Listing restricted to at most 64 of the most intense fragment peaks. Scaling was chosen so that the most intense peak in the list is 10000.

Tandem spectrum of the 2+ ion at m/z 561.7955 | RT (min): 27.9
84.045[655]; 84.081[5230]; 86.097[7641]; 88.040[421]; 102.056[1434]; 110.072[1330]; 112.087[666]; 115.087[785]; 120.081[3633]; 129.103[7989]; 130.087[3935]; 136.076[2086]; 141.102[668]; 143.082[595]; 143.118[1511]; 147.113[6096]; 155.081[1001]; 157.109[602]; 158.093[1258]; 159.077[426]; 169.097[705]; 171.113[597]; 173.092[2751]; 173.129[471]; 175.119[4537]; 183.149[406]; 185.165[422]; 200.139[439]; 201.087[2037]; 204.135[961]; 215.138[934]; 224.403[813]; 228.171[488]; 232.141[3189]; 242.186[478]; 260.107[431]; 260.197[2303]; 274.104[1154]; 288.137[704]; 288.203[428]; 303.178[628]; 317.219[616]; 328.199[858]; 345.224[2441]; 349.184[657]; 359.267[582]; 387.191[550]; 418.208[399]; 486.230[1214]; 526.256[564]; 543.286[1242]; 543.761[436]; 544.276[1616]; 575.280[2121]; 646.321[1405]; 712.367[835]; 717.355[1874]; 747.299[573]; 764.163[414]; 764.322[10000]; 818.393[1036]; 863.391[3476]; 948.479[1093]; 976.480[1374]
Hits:
- RAEEYDVLK [very high, 99%]
Mods: none
Elemental formula: C49H79N13O17
Calculated mass: 1121.5717 Da
Mass error: +4.2 ppm
Matched intensity: 53%
Neutral mass: 1121.576 Da
Annotation:
ion	m/z
imm. E-H2O	84.045
imm. K-NH3	84.081
imm. L/I	86.097
imm. D	88.040
imm. E	102.056
imm. R-NH3	112.087
y1-H2O	129.103
y1-NH3	130.087
imm. Y	136.076
y1	147.113
y2-H2O	242.186
y2	260.197
y3	359.267
b4	486.230
b6-NH3	747.299
b6	764.322
b7	863.391
a8	948.479
b8	976.480

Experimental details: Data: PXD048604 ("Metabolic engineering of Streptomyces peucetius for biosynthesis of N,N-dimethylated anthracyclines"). The sample was sourced from Streptomyces peucetius subsp. caesius. Digestion enzyme: trypsin. The measurements used Q Exactive HF as the mass spectrometer and HCD for fragmentation.